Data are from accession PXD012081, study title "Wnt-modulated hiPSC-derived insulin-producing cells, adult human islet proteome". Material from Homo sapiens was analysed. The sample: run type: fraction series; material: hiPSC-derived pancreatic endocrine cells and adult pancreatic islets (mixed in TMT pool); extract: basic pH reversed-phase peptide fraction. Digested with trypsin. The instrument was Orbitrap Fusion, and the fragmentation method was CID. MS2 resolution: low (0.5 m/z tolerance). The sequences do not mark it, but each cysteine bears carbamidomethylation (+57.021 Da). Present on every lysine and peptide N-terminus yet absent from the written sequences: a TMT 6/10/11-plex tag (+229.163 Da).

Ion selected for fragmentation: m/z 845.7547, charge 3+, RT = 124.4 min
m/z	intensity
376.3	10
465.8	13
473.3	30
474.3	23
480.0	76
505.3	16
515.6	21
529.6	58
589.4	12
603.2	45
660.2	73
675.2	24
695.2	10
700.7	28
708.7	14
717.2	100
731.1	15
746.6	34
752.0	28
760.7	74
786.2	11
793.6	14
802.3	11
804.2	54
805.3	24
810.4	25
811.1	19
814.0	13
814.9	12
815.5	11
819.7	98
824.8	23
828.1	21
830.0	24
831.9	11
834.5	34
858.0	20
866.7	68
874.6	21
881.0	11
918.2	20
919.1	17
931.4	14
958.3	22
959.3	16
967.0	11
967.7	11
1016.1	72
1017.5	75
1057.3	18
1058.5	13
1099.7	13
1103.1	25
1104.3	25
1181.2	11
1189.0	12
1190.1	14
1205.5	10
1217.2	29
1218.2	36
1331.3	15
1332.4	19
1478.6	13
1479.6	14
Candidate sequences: {"RSPFLQVFNNSPDESSYYR": "99%"}
Modifications: only the fixed ones | Source protein: Protein transport protein Sec23B (SEC23B, Q15437) | Taxon: Homo sapiens
Peak assignments:
376.3	10	unassigned
465.8	13	unassigned
473.3	30	b2
474.3	23	unassigned
480.0	76	b6++
505.3	16	unassigned
515.6	21	unassigned
529.6	58	b7++
589.4	12	unassigned
603.2	45	b8++
660.2	73	b9++
675.2	24	y5
695.2	10	unassigned
700.7	28	unassigned
708.7	14	unassigned
717.2	100	b4
731.1	15	unassigned
746.6	34	unassigned
752.0	28	unassigned
760.7	74	b11++
786.2	11	unassigned
793.6	14	unassigned
802.3	11	a5
804.2	54	y6
805.3	24	y6 M+1
810.4	25	unassigned
811.1	19	unassigned
814.0	13	unassigned
814.9	12	unassigned
815.5	11	unassigned
819.7	98	unassigned
824.8	23	unassigned
828.1	21	unassigned
830.0	24	unassigned
831.9	11	unassigned
834.5	34	unassigned
858.0	20	unassigned
866.7	68	b13++
874.6	21	unassigned
881.0	11	unassigned
918.2	20	unassigned
919.1	17	unassigned
931.4	14	unassigned
958.3	22	b6
959.3	16	b6 M+1
967.0	11	unassigned
967.7	11	unassigned
1016.1	72	y8
1017.5	75	unassigned
1057.3	18	b7
1058.5	13	b7 M+1
1099.7	13	b17++
1103.1	25	y9
1104.3	25	unassigned
1181.2	11	b18++
1189.0	12	unassigned
1190.1	14	unassigned
1205.5	10	unassigned
1217.2	29	y10
1218.2	36	unassigned
1331.3	15	y11
1332.4	19	unassigned
1478.6	13	y12
1479.6	14	y12 M+1